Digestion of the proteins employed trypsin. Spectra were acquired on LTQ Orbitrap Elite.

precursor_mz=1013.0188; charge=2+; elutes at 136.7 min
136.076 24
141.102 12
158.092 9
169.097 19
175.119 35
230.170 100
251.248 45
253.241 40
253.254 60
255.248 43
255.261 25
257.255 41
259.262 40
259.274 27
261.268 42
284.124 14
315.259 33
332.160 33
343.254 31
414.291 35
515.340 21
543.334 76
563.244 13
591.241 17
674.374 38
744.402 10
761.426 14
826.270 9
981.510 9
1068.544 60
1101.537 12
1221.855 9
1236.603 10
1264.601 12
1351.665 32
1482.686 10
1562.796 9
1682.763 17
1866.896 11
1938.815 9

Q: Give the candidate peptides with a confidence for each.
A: [+229.1629]-LAEMPADSGYPAYLAAR
P(correct): 99%
Lower-ranked matches: -

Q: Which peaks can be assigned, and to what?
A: 136.076 is Imm-Y, 141.102 is PA-CO internal, 158.092 is y1-NH3, 169.097 is PA internal, 175.119 is y1, 230.170 is whole tag, 284.124 is PAD internal, 315.259 is a1, 332.160 is YPA internal, 343.254 is b1, 414.291 is b2, 515.340 is a3, 543.334 is b3, 591.241 is PADSGY internal, 674.374 is b4, 744.402 is y7-NH3, 761.426 is y7, 981.510 is y9, 1068.544 is y10, 1101.537 is b9, 1236.603 is y12-H2O, 1264.601 is b10, 1351.665 is y13, 1482.686 is y14, 1682.763 is y16

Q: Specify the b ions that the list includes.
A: b1, b2, b3, b4, b9 and b10.

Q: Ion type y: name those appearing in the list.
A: y1, y7, y9, y10, y13, y14 and y16.